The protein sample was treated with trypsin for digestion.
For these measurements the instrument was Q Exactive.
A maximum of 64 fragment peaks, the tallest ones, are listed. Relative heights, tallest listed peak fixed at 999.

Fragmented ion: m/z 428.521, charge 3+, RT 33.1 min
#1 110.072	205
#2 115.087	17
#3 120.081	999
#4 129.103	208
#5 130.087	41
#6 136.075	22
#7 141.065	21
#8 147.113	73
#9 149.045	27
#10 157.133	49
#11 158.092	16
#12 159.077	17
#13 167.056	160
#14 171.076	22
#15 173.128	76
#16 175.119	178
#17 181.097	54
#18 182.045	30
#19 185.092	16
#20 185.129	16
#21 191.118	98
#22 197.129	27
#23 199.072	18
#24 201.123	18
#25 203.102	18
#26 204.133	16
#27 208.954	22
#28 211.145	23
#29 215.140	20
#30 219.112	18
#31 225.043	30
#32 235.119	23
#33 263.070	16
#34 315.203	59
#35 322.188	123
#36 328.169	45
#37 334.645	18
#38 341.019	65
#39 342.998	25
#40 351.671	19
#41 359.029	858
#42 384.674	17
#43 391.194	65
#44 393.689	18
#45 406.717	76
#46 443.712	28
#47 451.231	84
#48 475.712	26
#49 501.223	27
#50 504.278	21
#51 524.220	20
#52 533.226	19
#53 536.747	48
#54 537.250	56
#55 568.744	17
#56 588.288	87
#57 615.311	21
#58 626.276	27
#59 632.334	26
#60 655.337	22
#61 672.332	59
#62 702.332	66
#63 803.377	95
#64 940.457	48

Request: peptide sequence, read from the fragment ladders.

The precursor ion (m/z 428.521, charge 3+) has a neutral mass of 1282.541 Da.

y ladder from the C-terminus, baseline water + proton = 19.018:
y1 175.119: +156.101 = R
y2 322.188: +147.069 = F
y3 451.231: +129.043 = E
y4 588.288: +137.057 = H
y5 702.332: +114.044 = N
y6 803.377: +101.045 = T
Step from the last y ion to MH+: 480.17 = an unread stretch

These singly charged ions give only part of the sequence: {480.17}TNHEFR.

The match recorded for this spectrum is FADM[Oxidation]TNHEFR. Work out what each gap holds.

480.17: FADM[Oxidation], 480.168 by calculation
Its calculated mass is 1282.540 Da, and the precursor gives 1282.541.

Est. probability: 99%
Explained peaks:
imm H: 110.07
imm F: 120.08
y1-NH3: 158.09
y1: 175.12
a2: 191.12
b2: 219.11
int(DM[Oxidation]): 263.07
y2: 322.19
y5++: 351.67
y7-CH4SO++: 443.71
y3: 451.23
y7++: 475.71
y8-CH4SO++: 501.22
y8-H2O++: 524.22
y8++: 533.23
y9-CH4SO++: 536.75
y9-CH4SO++ M+1: 537.25
y9++: 568.74
y4: 588.29
y5: 702.33
y6: 803.38